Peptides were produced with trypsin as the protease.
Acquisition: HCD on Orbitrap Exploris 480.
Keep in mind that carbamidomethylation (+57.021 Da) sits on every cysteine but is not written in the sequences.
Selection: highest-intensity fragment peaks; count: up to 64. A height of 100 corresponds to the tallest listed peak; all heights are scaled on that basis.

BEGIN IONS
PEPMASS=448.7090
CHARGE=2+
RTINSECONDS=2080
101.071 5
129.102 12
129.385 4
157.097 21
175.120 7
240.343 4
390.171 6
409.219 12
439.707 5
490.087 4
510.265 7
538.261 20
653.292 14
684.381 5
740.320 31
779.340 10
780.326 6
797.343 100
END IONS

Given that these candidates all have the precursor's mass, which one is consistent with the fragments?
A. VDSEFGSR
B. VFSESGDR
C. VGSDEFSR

The answer is C.

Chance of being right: 99%
Labelled peaks: 129.102: a2 | 157.097: b2 | 175.120: y1 | 390.171: y7-18^2 | 409.219: y3 | 439.707: precursor-18^2 | 538.261: y4 | 653.292: y5 | 740.320: y6 | 797.343: y7